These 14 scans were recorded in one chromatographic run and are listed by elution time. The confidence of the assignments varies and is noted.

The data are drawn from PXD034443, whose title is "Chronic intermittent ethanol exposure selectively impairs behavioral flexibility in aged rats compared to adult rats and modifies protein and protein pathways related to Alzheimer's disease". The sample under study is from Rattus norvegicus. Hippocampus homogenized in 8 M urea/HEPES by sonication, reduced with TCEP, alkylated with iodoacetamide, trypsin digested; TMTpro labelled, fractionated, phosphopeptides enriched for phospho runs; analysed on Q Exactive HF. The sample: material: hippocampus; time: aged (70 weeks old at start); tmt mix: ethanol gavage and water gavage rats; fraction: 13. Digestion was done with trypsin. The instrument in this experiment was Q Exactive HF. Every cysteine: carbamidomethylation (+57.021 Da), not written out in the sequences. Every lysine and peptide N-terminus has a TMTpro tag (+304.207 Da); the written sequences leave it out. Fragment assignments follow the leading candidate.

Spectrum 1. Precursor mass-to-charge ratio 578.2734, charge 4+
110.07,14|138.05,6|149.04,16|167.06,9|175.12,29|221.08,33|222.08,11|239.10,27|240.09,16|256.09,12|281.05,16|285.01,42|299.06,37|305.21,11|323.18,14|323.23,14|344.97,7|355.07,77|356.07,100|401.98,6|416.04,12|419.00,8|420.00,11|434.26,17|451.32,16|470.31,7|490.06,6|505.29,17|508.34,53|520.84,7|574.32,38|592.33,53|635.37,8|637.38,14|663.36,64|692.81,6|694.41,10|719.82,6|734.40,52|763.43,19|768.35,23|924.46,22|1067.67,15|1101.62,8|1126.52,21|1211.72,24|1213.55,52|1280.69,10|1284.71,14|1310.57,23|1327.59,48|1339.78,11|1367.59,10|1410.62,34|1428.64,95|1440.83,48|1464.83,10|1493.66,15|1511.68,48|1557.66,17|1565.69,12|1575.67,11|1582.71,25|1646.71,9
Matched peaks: y(1) +R = 175.12, y(6) = 768.35, y(7) +R = 924.46, y(9) +SD = 1126.52, y(10) +S = 1213.55, y(11) +N = 1327.59, y(12) +T = 1428.64, y(13) +M[+15.9949] = 1575.67, y(14) +A = 1646.71, b(1) +E = 434.26, b(2) +A = 505.29, b(3) +S = 592.33, b(4) +A = 663.36, b(5) +A = 734.40, y(11)-NH3 = 1310.57, y(12)-H2O = 1410.62, y(13)-CH4SO = 1511.68, y(13)-H2O = 1557.66, y(14)-CH4SO = 1582.71, b(3)-H2O = 574.32, a(4) = 635.37, imm(H) = 110.07, cleaved tag = 305.21
Possible sequences:
1. EASAAM[+15.9949]TNSSDRPCQAHR via the M+1 peak [near certain, 99%]
PTMs: oxidation on M6; Intensity explained: 48%; Bond coverage: 12 of 17; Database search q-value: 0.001; Stretches of unproven order: S10-D11, P13-H17

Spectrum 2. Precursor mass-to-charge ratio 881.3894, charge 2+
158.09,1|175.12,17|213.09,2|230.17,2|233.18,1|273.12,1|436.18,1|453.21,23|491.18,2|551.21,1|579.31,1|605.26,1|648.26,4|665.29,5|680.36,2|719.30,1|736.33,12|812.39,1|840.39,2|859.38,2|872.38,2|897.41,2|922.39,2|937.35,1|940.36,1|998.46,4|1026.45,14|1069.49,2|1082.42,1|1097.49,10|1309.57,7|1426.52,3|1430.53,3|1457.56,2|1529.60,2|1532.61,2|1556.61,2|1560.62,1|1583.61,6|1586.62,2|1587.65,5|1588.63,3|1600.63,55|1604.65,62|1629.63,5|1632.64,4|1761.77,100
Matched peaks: y(1) +R = 175.12, y(3) +YD = 453.21, y(5) +PD = 665.29, y(6) +A = 736.33, y(8) +GE = 922.39, y(9) +C = 1082.42, b(2) +Q[-17.0265]Y = 579.31, b(3) +T = 680.36, b(4) +C = 840.39, b(5) +G = 897.41, b(6) +E = 1026.45, b(7) +A = 1097.49, b(9) +PD = 1309.57, b(11) +YD = 1587.65, y(1)-NH3 = 158.09, y(2)-NH3 = 273.12, y(3)-NH3 = 436.18, y(4)-NH3 = 551.21, y(5)-NH3 = 648.26, y(6)-NH3 = 719.30, a(4) = 812.39, a(6) = 998.46, a(7) = 1069.49, p-H2O²⁺ = 872.38, p = 1761.77, internal PDYD = 491.18
Possible sequences:
1. Q[-17.0265]YTCGEAPDYDR [likely, 75%]

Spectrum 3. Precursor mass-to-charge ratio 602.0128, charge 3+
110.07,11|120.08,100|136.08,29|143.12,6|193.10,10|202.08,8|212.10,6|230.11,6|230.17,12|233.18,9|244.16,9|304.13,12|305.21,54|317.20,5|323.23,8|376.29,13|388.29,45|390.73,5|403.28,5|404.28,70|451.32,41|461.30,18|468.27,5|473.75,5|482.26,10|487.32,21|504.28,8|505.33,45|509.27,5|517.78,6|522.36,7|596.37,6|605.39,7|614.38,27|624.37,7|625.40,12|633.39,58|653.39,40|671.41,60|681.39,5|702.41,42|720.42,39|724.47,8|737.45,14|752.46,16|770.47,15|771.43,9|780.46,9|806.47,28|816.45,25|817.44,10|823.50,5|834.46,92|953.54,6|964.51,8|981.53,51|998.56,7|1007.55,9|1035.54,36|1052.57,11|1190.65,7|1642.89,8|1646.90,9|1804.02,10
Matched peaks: no assignments
Possible sequences: none found

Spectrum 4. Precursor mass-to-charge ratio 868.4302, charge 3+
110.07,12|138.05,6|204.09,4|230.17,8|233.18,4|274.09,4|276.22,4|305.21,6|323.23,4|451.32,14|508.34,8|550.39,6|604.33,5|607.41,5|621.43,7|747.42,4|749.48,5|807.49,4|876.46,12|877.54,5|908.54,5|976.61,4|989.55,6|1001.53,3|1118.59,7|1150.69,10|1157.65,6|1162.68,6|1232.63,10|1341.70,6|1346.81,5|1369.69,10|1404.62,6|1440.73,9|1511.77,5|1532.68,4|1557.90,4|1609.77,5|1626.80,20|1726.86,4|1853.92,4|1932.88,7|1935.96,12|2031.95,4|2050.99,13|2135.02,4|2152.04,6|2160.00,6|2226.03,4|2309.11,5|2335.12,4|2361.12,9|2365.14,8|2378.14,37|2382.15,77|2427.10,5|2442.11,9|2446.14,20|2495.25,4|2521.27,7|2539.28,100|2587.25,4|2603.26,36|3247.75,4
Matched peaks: y(1) +K = 451.32, y(2) +G = 508.34, y(3) +V = 607.41, y(5) +AE = 807.49, y(6) +T = 908.54, y(15) = 1935.96, y(16) +D = 2050.99, y(17) +T = 2152.04, y(17)-NH3 = 2135.02, b(3)-CH4SO = 604.33, b(10)-CH4SO = 1404.62, b(11)-CH4SO = 1532.68, b(15)-CH4SO = 1932.88, b(16)-CH4SO = 2031.95, cleaved tag = 305.21
Possible sequences:
1. M[+15.9949]TDSFTEQADQVTAEVGK with a sodium ion in place of a proton (+21.982 Da); the site is not settled [toss-up, 40%]

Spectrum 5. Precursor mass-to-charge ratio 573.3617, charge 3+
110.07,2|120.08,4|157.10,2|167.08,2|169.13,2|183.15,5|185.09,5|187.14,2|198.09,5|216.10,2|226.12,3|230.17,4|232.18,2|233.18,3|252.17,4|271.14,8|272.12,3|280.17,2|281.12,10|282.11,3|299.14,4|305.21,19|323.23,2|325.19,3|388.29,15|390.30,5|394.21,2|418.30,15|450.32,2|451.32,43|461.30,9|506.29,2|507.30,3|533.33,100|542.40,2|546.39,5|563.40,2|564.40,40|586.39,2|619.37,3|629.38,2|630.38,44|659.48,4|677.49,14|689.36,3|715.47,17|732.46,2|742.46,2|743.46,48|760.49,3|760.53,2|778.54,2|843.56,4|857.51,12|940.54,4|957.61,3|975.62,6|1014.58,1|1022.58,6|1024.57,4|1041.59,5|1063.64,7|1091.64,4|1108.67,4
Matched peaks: y(1) +K = 451.32, y(2) +L = 564.40, y(3) +L = 677.49, y(4) +T = 778.54, y(6) +NT[-18.0106] = 975.62, b(1) +L = 418.30, b(2) +D = 533.33, b(3) +P = 630.38, b(4) +I = 743.46, b(5) +N = 857.51, b(6) +T[-18.0106] = 940.54, b(7) +T = 1041.59, y(2)-H2O = 546.39, y(3)-H2O = 659.48, y(4)-H2O = 760.53, y(5)-H2O = 843.56, y(6)-H2O = 957.61, b(7)-NH3 = 1024.57, a(1) = 390.30, a(4) = 715.47, internal T[-18.0106]T-CO = 157.10, internal T[-18.0106]T-H2O = 167.08, internal T[-18.0106]T = 185.09, internal NT[-18.0106] = 198.09, internal NT[-18.0106]T-H2O = 281.12, internal NT[-18.0106]T = 299.14, internal PIN = 325.19, cleaved tag = 305.21
Possible sequences:
1. LDPINT[-18.0106]TLLK [likely, 80%]
2. LDPINTT[-18.0106]LLK [long shot, 10%]

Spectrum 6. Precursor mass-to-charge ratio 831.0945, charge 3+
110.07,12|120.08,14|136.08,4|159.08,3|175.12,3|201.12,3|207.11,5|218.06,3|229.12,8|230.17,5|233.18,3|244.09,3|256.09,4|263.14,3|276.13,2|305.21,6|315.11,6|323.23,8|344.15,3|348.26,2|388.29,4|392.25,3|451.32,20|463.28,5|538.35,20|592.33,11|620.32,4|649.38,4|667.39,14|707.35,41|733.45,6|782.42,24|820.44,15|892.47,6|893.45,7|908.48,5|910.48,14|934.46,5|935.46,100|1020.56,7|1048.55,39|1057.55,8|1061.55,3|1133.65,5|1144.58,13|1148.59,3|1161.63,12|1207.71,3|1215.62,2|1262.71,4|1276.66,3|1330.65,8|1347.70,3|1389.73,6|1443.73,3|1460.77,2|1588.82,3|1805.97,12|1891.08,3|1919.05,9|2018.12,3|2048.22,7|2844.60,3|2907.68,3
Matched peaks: y(1) +K = 451.32, y(2) +S = 538.35, y(3) +E = 667.39, y(4) +D = 782.42, y(5) +Q = 910.48, y(6) +F = 1057.55, y(7) +S = 1144.58, y(8) +A = 1215.62, y(9) +N[+0.9840] = 1330.65, y(10) +L = 1443.73, b(1) +S = 392.25, b(2) +A = 463.28, b(3) +E = 592.33, b(4) +D = 707.35, b(5) +L = 820.44, b(6) +D = 935.46, b(7) +L = 1048.55, b(8) +L = 1161.63, b(9) +N[+0.9840] = 1276.66, b(10) +A = 1347.70, y(3)-H2O = 649.38, y(5)-H2O = 892.47, y(5)-NH3 = 893.45, a(7) = 1020.56, internal AS = 159.08, internal DL-CO = 201.12, internal DL = 229.12, internal QD = 244.09, internal FQ = 276.13, internal DLD = 344.15, imm(F) = 120.08, cleaved tag = 305.21
Possible sequences:
1. SAEDLDLLN[+0.9840]ASFQDESK [near certain, 99%]
PTMs: deamidation on N9; Intensity explained: 74%; Bond coverage: 16 of 16; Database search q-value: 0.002; Stretches of unproven order: none

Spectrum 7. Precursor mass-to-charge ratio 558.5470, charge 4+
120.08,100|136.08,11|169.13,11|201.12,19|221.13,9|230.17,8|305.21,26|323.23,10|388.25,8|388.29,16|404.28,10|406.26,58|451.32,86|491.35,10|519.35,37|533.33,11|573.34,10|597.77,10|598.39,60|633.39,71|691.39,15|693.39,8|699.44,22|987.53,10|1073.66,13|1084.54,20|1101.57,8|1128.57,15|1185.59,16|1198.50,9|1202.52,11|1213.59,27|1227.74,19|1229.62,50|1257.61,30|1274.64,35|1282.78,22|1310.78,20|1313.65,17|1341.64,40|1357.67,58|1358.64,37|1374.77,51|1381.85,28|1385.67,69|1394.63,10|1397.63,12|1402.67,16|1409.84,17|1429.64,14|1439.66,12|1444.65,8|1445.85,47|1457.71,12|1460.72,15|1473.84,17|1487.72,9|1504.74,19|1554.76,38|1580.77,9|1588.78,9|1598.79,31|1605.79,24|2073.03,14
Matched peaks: y(1) +K = 451.32, y(2) +F = 598.39, y(3) +T = 699.44, y(8) = 1402.67, y(10) +PV = 1598.79, b(1) +T = 406.26, b(2) +L = 519.35, b(3) +N = 633.39, b(8) = 1257.61, b(9) +Q = 1385.67, y(10)-H2O = 1580.77, a(2) = 491.35, a(8) = 1229.62, a(9) = 1357.67, imm(F) = 120.08, cleaved tag = 305.21
Possible sequences:
1. TLNPVFNEQFTFK and a calcium ion in place of two protons (+37.947 Da), position not fixed by the fragments [very likely, 90%]

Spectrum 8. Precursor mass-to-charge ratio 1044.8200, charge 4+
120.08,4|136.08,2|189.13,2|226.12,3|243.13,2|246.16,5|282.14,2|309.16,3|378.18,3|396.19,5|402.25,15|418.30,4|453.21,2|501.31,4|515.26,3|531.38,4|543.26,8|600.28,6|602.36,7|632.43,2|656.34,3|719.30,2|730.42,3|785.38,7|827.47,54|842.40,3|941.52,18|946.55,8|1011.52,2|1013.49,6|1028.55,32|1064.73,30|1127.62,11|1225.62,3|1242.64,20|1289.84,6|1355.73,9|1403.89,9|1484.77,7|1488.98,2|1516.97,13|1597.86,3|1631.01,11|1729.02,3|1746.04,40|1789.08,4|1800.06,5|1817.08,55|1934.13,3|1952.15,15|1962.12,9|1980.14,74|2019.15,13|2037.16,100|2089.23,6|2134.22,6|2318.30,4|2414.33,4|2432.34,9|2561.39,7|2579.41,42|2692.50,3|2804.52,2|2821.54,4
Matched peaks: y(1) +R[+14.0157] = 189.13, y(2) +G = 246.16, y(4) +GV = 402.25, y(5) +V = 501.31, y(6) +T = 602.36, y(7) +Q = 730.42, y(8) +P = 827.47, y(9) +N = 941.52, y(10) +S = 1028.55, y(11) +V = 1127.62, y(12) +D = 1242.64, y(13) +I = 1355.73, y(14) +E = 1484.77, y(15) +L = 1597.86, b(1) +L = 418.30, b(2) +I = 531.38, b(3) +T = 632.43, b(4) +K = 1064.73, b(6) +PQ = 1289.84, b(7) +N = 1403.89, b(8) +L = 1516.97, b(9) +N = 1631.01, b(10) +D = 1746.04, b(11) +A = 1817.08, b(12) +Y = 1980.14, b(13) +G = 2037.16, b(14) +P = 2134.22, b(16) +PS = 2318.30, b(17) +N = 2432.34, b(18) +F = 2579.41, b(19) +L = 2692.50, b(20) +E = 2821.54, y(10)-NH3 = 1011.52, y(12)-NH3 = 1225.62, b(10)-NH3 = 1729.02, b(11)-NH3 = 1800.06, b(12)-H2O = 1962.12, b(13)-H2O = 2019.15, b(17)-H2O = 2414.33, b(18)-H2O = 2561.39, b(20)-NH3 = 2804.52, a(8) = 1488.98, a(11) = 1789.08, a(12) = 1952.15, internal PQ = 226.12, internal LE = 243.13, internal PPS = 282.14, internal PPSN = 396.19, internal PPSNF = 543.26, internal PPSNFL = 656.34, imm(F) = 120.08, imm(Y) = 136.08
Possible sequences:
1. LITKPQNLNDAYGPPSNFLEIDVSNPQTVGVGR[+14.0157] [very likely, 90%]
PTMs: methylation on R33; Intensity explained: 93%; Bond coverage: 29 of 32; Stretches of unproven order: P5-Q6, P15-S16, G30-V31

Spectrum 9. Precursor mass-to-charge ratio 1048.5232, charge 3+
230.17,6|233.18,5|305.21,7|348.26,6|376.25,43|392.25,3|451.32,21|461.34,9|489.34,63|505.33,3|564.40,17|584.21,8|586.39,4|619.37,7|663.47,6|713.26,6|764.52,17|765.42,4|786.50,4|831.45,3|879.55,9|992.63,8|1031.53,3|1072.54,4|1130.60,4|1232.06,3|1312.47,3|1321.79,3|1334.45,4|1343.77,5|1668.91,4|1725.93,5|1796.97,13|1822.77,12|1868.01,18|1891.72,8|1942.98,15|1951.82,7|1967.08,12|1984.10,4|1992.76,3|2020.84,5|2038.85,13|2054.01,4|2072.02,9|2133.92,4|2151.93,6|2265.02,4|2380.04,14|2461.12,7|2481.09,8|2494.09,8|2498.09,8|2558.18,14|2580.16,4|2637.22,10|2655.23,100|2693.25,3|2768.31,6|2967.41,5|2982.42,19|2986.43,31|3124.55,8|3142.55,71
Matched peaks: y(1) +K = 451.32, y(2) +I = 564.40, y(3) +V = 663.47, y(4) +T = 764.52, y(5) +D = 879.55, y(6) +L = 992.63, y(9) +ESI = 1321.79, y(14) = 1942.98, y(15) +E = 2072.02, y(19) = 2461.12, y(20) +P = 2558.18, y(21) +P = 2655.23, y(22) +I = 2768.31, b(1) +A = 376.25, b(2) +I = 489.34, b(3) +P = 586.39, b(8) = 1072.54, b(14) = 1822.77, b(15) +E = 1951.82, b(16) +S = 2038.85, b(17) +I = 2151.93, b(18) +L = 2265.02, b(19) +D = 2380.04, b(20) +T = 2481.09, b(21) +V = 2580.16, b(22) +I = 2693.25, y(15)-H2O = 2054.01, y(21)-H2O = 2637.22, b(16)-H2O = 2020.84, b(17)-H2O = 2133.92, a(1) = 348.26, a(2) = 461.34, internal PPGCGD = 584.21, cleaved tag = 305.21
Possible sequences:
1. AIPPGCGDEPEEEDESILDTVIK, carrying a sodium ion in place of a proton (+21.982 Da) at an undetermined site [very likely, 90%]

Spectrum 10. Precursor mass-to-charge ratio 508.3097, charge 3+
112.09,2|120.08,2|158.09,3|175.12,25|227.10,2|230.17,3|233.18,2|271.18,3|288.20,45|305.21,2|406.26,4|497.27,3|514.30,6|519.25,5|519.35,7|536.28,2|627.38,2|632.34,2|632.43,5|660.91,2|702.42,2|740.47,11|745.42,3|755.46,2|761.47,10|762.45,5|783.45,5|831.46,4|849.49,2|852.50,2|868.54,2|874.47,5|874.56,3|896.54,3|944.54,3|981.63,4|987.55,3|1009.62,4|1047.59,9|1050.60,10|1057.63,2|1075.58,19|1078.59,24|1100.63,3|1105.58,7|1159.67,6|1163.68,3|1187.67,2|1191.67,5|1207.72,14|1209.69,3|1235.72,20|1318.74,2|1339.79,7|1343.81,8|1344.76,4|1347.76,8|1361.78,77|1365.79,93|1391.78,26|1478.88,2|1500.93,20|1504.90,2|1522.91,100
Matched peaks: y(1) +R = 175.12, y(2) +L = 288.20, y(4) +PE = 514.30, y(5) +I = 627.38, y(6) +L = 740.47, b(1) +T = 406.26, b(2) +L = 519.35, b(3) +L = 632.43, b(4) +E[+21.9819] = 783.45, b(5) +L = 896.54, b(6) +I = 1009.62, b(8) +PE = 1235.72, y(1)-NH3 = 158.09, y(2)-NH3 = 271.18, y(4)-NH3 = 497.27, y(7)-NH3 = 874.47, y(8)-NH3 = 987.55, y(9)-NH3 = 1100.63, a(4) = 755.46, a(5) = 868.54, a(6) = 981.63, a(8) = 1207.72, p = 1522.91, imm(R-NH3) = 112.09, cleaved tag = 305.21
Possible sequences:
1. TLLELIPELR plus a sodium ion in place of a proton (+21.982 Da), site not determined [very likely, 90%]

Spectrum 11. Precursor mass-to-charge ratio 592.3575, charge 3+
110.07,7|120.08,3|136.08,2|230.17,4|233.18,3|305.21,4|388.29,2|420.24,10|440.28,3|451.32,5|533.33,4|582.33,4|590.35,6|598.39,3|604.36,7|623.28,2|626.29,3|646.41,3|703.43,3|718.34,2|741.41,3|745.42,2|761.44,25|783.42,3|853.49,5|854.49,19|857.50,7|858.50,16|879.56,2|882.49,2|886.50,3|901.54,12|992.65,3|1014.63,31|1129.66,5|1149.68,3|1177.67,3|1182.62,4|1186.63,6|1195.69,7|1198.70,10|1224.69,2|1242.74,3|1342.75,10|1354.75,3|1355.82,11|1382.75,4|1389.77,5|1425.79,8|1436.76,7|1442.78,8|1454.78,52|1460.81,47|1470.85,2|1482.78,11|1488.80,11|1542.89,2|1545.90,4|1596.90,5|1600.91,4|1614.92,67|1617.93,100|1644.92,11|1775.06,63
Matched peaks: y(1) +K = 451.32, y(2) +F = 598.39, y(5) +PAL = 879.56, y(5)²⁺ = 440.28, y(6) +L = 992.65, y(7) +D[+21.9819] = 1129.66, y(8) +I = 1242.74, y(9) +I = 1355.82, b(1) +D = 420.24, b(2) +I = 533.33, b(3) +I = 646.41, b(4) +D[+21.9819] = 783.42, b(8) = 1177.67, a(8) = 1149.68, p = 1775.06, imm(F) = 120.08, cleaved tag = 305.21
Possible sequences:
1. DIIDLPALFK + a sodium ion in place of a proton (+21.982 Da) (site open) [toss-up, 40%]

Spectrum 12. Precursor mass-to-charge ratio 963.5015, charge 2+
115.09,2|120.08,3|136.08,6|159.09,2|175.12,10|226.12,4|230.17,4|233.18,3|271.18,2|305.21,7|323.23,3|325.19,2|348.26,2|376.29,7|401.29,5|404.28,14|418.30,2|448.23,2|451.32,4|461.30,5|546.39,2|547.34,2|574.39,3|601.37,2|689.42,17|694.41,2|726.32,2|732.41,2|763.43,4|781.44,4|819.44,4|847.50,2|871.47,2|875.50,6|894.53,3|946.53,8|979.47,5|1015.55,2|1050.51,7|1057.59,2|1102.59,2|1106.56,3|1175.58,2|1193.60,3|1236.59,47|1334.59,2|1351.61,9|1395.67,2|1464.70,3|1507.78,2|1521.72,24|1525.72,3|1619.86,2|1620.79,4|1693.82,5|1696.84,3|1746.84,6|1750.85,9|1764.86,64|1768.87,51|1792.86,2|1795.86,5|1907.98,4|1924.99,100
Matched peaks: y(1) +R = 175.12, y(3) +IL = 401.29, y(5) +AE = 601.37, y(6) +M = 732.41, y(7) +S = 819.44, y(8) +C = 979.47, y(9) +A = 1050.51, y(10) +W = 1236.59, y(11) +D = 1351.61, y(12) +L = 1464.70, y(13) +G = 1521.72, b(1) +V = 404.28, b(2) +G = 461.30, b(3) +L = 574.39, b(4) +D = 689.42, b(5) +W = 875.50, b(6) +A = 946.53, b(7) +C = 1106.56, b(8) +S = 1193.60, b(10) +MA = 1395.67, y(2)-NH3 = 271.18, y(11)-NH3 = 1334.59, b(8)-H2O = 1175.58, a(1) = 376.29, a(3) = 546.39, a(5) = 847.50, p = 1924.99, imm(W) = 159.09, cleaved tag = 305.21
Possible sequences:
1. VGLDWACSMAEILR via the M+1 peak [near certain, 99%]
PTMs: only the fixed ones; Intensity explained: 58%; Bond coverage: 12 of 13; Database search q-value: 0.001; Stretches of unproven order: none

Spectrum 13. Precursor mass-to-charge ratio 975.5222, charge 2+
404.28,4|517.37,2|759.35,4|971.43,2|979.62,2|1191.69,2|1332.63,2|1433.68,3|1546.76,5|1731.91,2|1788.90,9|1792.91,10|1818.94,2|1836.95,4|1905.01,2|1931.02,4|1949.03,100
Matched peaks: no assignments
Possible sequences: not identified

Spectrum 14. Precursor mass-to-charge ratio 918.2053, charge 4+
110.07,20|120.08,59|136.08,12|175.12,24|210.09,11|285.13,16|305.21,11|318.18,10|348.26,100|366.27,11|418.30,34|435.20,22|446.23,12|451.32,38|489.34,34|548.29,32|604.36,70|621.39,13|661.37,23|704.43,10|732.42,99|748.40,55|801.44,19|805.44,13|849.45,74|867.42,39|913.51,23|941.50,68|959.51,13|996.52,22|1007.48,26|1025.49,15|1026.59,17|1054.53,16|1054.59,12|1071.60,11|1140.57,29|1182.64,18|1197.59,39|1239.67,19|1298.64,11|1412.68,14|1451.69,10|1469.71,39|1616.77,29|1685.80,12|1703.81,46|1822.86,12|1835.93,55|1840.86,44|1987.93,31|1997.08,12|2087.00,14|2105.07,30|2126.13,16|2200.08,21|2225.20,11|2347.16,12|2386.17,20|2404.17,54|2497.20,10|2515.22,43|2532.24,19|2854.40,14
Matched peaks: y(1) +R = 175.12, y(3) +ME = 435.20, y(4) +L = 548.29, y(5) +L = 661.37, y(6) +S = 748.40, y(7) +T = 849.45, y(8) +F = 996.52, y(10) +SG = 1140.57, y(11) +G = 1197.59, y(12) +T = 1298.64, y(14) +GG = 1412.68, y(15) +G = 1469.71, y(16) +F = 1616.77, y(17) +S = 1703.81, y(18) +H = 1840.86, y(19) +F = 1987.93, b(1) +L = 418.30, y(15)-H2O = 1451.69, y(17)-H2O = 1685.80, y(18)-H2O = 1822.86, internal GFL = 318.18, imm(H) = 110.07, imm(F) = 120.08, cleaved tag = 305.21
Possible sequences:
1. LTDACSGLQ[+0.9840]GFLIFHSFGGGTGSGFTSLLMER via the M+1 peak [likely, 80%]
2. LTDACSGLQGFLIFHSFGGGTGSGFTSLLMER via the M+2 peak [long shot, 10%]